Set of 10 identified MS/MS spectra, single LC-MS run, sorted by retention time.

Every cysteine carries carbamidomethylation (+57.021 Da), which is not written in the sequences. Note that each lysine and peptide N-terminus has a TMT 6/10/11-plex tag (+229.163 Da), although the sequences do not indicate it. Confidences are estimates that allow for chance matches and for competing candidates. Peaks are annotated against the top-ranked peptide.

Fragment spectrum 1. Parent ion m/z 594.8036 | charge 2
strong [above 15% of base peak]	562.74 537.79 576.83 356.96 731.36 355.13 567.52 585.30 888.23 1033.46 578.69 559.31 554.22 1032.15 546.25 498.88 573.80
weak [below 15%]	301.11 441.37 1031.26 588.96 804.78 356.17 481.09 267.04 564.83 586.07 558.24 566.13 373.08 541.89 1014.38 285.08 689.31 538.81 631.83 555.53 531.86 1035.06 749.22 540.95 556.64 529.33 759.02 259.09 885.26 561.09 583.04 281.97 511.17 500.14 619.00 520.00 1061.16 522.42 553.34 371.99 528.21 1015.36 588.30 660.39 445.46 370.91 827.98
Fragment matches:
mz,ion
529.33,y5
689.31,y6
888.23,y8
301.11,b1
371.99,b2
500.14,b3
660.39,b4
731.36,b5
885.26,b7
1014.38,b8
511.17,y5-H2O
1015.36,b8 isotope
Possible identities: {"AAQCAPGER": 0.90}
Elemental formula: C45[13C]4H82N15[15N]O16S
Precursor error: +0.5 ppm
Backbone bonds with an ion: 7 of 8
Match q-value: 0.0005
Observed mass: 1187.593 Da
Order not fixed by the main ion series: P6-G7

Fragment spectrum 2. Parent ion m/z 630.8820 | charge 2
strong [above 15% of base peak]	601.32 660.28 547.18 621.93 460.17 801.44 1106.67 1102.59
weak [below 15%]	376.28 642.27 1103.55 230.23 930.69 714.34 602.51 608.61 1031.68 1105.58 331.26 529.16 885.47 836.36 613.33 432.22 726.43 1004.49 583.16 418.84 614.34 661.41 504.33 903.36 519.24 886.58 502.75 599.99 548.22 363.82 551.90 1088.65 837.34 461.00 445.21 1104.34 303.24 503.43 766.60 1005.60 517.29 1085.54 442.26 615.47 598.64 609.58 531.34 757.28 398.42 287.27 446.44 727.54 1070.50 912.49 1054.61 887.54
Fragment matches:
mz,ion
376.28,y1
504.33,y2
601.32,y3
714.34,y4
801.44,y5
331.26,b1
460.17,b2
547.18,b3
660.28,b4
885.47,b6
529.16,b3-H2O
642.27,b4-H2O
432.22,a2
519.24,a3
621.93,precursor-H2O^2
461.00,b2 isotope
548.22,b3 isotope
602.51,y3 isotope
661.41,b4 isotope
886.58,b6 isotope
Possible identities: {"TESIPQK": 0.99}
Elemental formula: C50[13C]8H99N11[15N]2O17
Precursor error: +0.3 ppm
Backbone bonds with an ion: 6 of 6
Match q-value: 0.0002
Observed mass: 1259.749 Da
Order not fixed by the main ion series: none

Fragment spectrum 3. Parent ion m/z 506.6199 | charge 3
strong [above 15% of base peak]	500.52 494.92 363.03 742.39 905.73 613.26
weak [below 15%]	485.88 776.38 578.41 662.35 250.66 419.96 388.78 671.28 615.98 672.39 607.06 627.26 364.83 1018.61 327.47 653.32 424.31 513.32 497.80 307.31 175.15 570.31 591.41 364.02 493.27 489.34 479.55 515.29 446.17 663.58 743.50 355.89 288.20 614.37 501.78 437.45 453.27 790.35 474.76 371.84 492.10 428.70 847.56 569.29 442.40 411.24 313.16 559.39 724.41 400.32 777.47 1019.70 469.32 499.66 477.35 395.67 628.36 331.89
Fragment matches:
mz,ion
175.15,y1
250.66,y4^2
613.26,y5
776.38,y6
388.78,y6^2
424.31,y7^2
474.76,y8^2
513.32,b3
570.31,b4
671.28,b5
742.39,b6
371.84,b6^2
453.27,b7^2
1018.61,b8
578.41,b9^2
607.06,b10^2
288.20,y2-H2O
653.32,b5-H2O
363.03,y3 or b6-H2O^2
500.52,precursor-H2O^3
614.37,y5 isotope
743.50,b6 isotope
777.47,y6 isotope
1019.70,b8 isotope
Possible identities: {"LGLGTAYIHGMR": 0.99}
Elemental formula: C65[13C]4H113N18[15N]O17S
Precursor error: -0.6 ppm
Backbone bonds with an ion: 9 of 11
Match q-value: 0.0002
Observed mass: 1516.838 Da
Order not fixed by the main ion series: L1-L3

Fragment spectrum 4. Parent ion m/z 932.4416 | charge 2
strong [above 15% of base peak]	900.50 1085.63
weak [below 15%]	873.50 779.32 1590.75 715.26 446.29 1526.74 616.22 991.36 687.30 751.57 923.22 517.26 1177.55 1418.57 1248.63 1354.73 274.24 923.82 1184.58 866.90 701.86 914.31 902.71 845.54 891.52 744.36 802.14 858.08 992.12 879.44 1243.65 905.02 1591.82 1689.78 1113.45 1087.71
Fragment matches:
mz,ion
274.24,y2
779.32,y6
991.36,y8
1177.55,y10
1248.63,y11
517.26,b3
687.30,b5
873.50,b7
1085.63,b9
1590.75,b13
1689.78,b14
1591.82,b13 isotope
Possible identities: {"TDAVAGEPDWM(ox)GDVR": 0.99}
Elemental formula: C76[13C]4H123N20[15N]O28S
Precursor error: +0.8 ppm
Backbone bonds with an ion: 7 of 14
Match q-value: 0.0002
Observed mass: 1862.869 Da
Order not fixed by the main ion series: T1-A3, G6-E7, P8-D9, W10-D13

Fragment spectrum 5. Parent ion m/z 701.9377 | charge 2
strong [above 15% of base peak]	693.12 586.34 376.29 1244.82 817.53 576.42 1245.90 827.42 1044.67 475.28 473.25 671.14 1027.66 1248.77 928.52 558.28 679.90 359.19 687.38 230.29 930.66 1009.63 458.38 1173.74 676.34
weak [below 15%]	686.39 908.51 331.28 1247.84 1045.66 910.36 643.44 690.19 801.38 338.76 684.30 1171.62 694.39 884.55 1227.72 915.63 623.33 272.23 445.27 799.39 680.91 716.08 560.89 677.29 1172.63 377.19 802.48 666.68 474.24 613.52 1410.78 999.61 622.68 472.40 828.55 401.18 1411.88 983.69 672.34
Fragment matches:
mz,ion
376.29,y1
475.28,y2
576.42,y3
817.53,y5
930.66,y6
1044.67,y7
359.19,b1
473.25,b2
586.34,b3
827.42,b5
928.52,b6
458.38,y2-NH3
686.39,y4-H2O
687.38,y4-NH3
1009.63,b7-H2O
331.28,a1
445.27,a2
999.61,a7
558.28,a3 or y3-H2O
1027.66,b7 or y7-NH3
693.12,precursor-H2O^2
377.19,y1 isotope
474.24,b2 isotope
828.55,b5 isotope
1045.66,y7 isotope
Possible identities: {"ENLLQTVK": 0.99}
Elemental formula: C57[13C]8H113N13[15N]2O18
Precursor error: +0.8 ppm
Backbone bonds with an ion: 6 of 7
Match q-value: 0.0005
Observed mass: 1401.861 Da
Order not fixed by the main ion series: L4-Q5

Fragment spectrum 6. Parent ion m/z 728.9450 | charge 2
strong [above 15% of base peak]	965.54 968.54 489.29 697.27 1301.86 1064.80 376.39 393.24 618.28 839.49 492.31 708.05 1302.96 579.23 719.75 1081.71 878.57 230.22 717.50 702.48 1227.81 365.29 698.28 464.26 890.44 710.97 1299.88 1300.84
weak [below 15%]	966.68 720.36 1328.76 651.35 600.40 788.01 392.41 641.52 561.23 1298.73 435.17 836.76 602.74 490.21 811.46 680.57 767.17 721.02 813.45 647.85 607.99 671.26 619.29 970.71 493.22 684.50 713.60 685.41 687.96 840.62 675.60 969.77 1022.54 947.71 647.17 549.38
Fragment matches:
mz,ion
376.39,y1
489.29,y2
618.28,y3
878.57,y5
965.54,y6
1064.80,y7
393.24,b1
492.31,b2
579.23,b3
839.49,b5
968.54,b6
1081.71,b7
600.40,y3-H2O
713.60,y4-H2O
947.71,y6-H2O
561.23,b3-H2O
365.29,a1
464.26,a2
811.46,a5
719.75,precursor-H2O^2
490.21,y2 isotope
493.22,b2 isotope
619.29,y3 isotope
840.62,b5 isotope
966.68,y6 isotope
Possible identities: {"YVSFIEIK": 0.99}
Elemental formula: C65[13C]8H115N11[15N]2O17
Precursor error: +0.8 ppm
Backbone bonds with an ion: 6 of 7
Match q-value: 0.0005
Observed mass: 1455.875 Da
Order not fixed by the main ion series: F4-I5

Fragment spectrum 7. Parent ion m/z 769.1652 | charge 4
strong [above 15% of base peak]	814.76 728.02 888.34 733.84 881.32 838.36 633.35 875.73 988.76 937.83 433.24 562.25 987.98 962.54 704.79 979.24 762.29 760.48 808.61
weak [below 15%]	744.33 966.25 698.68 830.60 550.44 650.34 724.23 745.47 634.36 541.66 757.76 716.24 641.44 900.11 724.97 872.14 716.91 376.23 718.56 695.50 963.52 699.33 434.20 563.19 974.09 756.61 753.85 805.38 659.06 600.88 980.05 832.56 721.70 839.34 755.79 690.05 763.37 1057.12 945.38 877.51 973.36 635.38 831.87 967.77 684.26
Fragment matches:
mz,ion
376.23,y1
433.24,y2
562.25,y3
633.35,y4
762.29,y5
962.54,y7
550.44,y8^2
650.34,y10^2
641.44,b4
830.60,b12^2
888.34,b13^2
937.83,b14^2
987.98,b15^2
704.79,b16^3
733.84,b17^3
814.76,b19^3
838.36,b20^3
881.32,b21^3
744.33,y5-H2O
434.20,y2 isotope
563.19,y3 isotope
634.36,y4 isotope
963.52,y7 isotope
Possible identities: {"LLGQRPNFFEVEDVTHSLEAEGK": 0.99}
Elemental formula: C132[13C]8H219N33[15N]2O42
Precursor error: +1.0 ppm
Backbone bonds with an ion: 12 of 22
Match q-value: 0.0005
Observed mass: 3072.632 Da
Order not fixed by the main ion series: L1-Q4, R5-E12

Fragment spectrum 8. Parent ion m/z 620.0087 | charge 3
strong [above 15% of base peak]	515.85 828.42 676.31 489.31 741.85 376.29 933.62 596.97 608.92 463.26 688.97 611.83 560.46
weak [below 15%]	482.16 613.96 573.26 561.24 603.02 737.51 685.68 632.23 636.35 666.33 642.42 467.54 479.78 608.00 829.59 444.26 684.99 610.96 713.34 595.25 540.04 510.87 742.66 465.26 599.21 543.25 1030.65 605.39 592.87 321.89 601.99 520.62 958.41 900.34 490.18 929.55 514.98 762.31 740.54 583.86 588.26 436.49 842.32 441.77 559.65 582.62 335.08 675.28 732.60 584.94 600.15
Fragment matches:
mz,ion
335.08,y2
482.16,y3
595.25,y4
666.33,y5
933.62,y8
467.54,y8^2
1030.65,y9
515.85,y9^2
573.26,y10^2
608.92,y11^2
543.25,b3
642.42,b4
713.34,b5
828.42,b6
463.26,b7^2
596.97,b10^2
632.23,b11^2
688.97,b12^2
741.85,y14-NH3^2 or y14-H2O^2
613.96,precursor-H2O^3
829.59,b6 isotope
Possible identities: {"EALVADPPGLALFCR": 0.99}
Elemental formula: C81[13C]4H137N20[15N]O23S
Precursor error: +1.1 ppm
Backbone bonds with an ion: 9 of 14
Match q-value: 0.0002
Observed mass: 1857.004 Da
Order not fixed by the main ion series: E1-L3, P8-L10, C14-R15

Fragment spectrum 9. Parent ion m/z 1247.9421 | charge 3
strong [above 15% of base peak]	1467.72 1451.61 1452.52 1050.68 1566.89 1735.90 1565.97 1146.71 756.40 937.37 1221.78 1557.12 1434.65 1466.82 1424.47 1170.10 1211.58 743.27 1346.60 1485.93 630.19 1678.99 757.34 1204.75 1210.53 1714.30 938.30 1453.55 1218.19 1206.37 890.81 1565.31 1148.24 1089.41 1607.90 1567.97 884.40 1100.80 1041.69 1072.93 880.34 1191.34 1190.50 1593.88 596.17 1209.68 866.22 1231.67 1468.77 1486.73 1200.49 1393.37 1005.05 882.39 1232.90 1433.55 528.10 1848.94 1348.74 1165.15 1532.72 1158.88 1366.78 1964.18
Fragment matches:
mz,ion
630.19,y6
743.27,y7
880.34,y8
937.37,y9
1050.68,y10
1466.82,y14
1565.97,y15
1678.99,y16
890.81,y17^2
1607.90,y29^2
528.10,b3
756.40,b5
884.40,b6
1204.75,b8
1451.61,b10
1346.60,b22^2
1557.12,b26^2
1348.74,y13-NH3
1433.55,b10-H2O
1434.65,b10-NH3
1089.41,b17^2 or y21-NH3^2
938.30,y9 isotope
1452.52,b10 isotope
1566.89,y15 isotope
Possible identities: {"NLALDQCCSCPGELDTLVTDEALGHLAELAAR": 0.90}
Elemental formula: C153[13C]4H258N43[15N]O55S3
Precursor error: +0.9 ppm
Backbone bonds with an ion: 14 of 31
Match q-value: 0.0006
Observed mass: 3740.804 Da
Order not fixed by the main ion series: N1-A3, L4-D5, S9-C10, P11-D15, T19-A22, A27-R32

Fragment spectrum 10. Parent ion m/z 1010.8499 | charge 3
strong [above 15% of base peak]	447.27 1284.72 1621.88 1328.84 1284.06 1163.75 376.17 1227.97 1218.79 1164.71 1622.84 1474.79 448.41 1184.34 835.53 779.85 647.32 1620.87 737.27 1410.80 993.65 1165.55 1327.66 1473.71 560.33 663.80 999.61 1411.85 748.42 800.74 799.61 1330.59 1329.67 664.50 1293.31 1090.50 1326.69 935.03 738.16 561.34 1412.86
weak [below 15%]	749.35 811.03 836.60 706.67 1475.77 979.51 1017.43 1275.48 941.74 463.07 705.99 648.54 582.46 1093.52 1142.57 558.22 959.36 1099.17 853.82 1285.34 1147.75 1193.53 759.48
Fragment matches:
mz,ion
376.17,y1
447.27,y2
560.33,y3
647.32,y4
748.42,y5
835.53,y6
1410.80,y11
705.99,y11^2
779.85,y12^2
799.61,b5
959.36,b6
1163.75,b8
582.46,b8^2
1326.69,b9
1473.71,b10
1620.87,b11
811.03,b11^2
448.41,y2 isotope
836.60,y6 isotope
1164.71,b8 isotope
1411.85,y11 isotope
Possible identities: {"NNDLLCGFYFFPYDSLSTSIAK": 0.99}
Elemental formula: C135[13C]8H210N28[15N]2O40S
Precursor error: +0.9 ppm
Backbone bonds with an ion: 12 of 21
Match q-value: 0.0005
Observed mass: 3029.528 Da
Order not fixed by the main ion series: N1-L5, G7-F8, P12-L16

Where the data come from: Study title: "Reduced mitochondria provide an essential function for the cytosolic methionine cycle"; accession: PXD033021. Sample from Paratrimastix pyriformis. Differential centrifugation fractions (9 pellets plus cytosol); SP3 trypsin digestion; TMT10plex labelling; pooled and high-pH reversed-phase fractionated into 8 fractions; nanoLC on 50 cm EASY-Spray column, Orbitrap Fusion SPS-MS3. Experimental condition: material: cells; tmt channels: differential centrifugation subcellular fractions (LOPIT). Digestion was done with trypsin. Fragmentation by CID; spectra measured on Orbitrap Fusion. MS2 resolution: low (0.5 m/z tolerance).